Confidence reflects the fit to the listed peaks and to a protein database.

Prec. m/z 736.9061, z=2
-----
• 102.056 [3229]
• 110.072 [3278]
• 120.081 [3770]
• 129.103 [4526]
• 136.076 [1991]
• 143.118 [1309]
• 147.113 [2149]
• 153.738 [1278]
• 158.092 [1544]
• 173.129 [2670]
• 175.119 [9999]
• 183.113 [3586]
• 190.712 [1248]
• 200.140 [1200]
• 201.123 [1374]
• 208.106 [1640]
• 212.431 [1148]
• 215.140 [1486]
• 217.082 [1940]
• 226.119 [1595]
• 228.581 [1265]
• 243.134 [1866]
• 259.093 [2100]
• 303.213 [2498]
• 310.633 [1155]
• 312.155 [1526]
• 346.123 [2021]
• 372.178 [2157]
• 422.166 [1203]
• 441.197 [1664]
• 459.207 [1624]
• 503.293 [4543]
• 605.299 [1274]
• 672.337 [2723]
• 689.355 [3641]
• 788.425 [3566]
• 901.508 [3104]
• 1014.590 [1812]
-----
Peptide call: LSEELLVADAEKR
Probability: 0.99
Molecular formula: C63H109N17O23
Calculated monoisotopic mass: 1471.7882 Da
Matched intensity: 64%
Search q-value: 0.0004
Protein: Uncharacterized protein (CHLRE_09g387912v5, A0A2K3DDV8)
Organism: Chlamydomonas reinhardtii
Neutral mass: 1471.798 Da
Residues whose order the peaks leave open: L1-S2, A8-D9, A10-E11
Assignments:
-----
• 102.056 [3229] (imm E)
• 110.072 [3278] (none)
• 120.081 [3770] (none)
• 129.103 [4526] (none)
• 136.076 [1991] (none)
• 143.118 [1309] (none)
• 147.113 [2149] (none)
• 153.738 [1278] (none)
• 158.092 [1544] (y1-NH3)
• 173.129 [2670] (a2)
• 175.119 [9999] (y1)
• 183.113 [3586] (b2-H2O)
• 190.712 [1248] (none)
• 200.140 [1200] (none)
• 201.123 [1374] (b2)
• 208.106 [1640] (none)
• 212.431 [1148] (none)
• 215.140 [1486] (EL-CO internal)
• 217.082 [1940] (SE internal)
• 226.119 [1595] (none)
• 228.581 [1265] (none)
• 243.134 [1866] (EL internal)
• 259.093 [2100] (EE internal)
• 303.213 [2498] (y2)
• 310.633 [1155] (none)
• 312.155 [1526] (b3-H2O)
• 346.123 [2021] (SEE internal)
• 372.178 [2157] (EEL internal)
• 422.166 [1203] (none)
• 441.197 [1664] (b4-H2O)
• 459.207 [1624] (b4)
• 503.293 [4543] (y4)
• 605.299 [1274] (none)
• 672.337 [2723] (none)
• 689.355 [3641] (y6)
• 788.425 [3566] (y7)
• 901.508 [3104] (y8)
• 1014.590 [1812] (y9)
-----

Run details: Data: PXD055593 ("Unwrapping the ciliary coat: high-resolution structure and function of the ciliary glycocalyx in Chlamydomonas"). The sample was taken from Chlamydomonas reinhardtii. Sample conditions: strain: M32; genotype: wild type; material: isolated cilia. Proteolytic enzyme: trypsin. Acquisition: HCD on Q Exactive HF.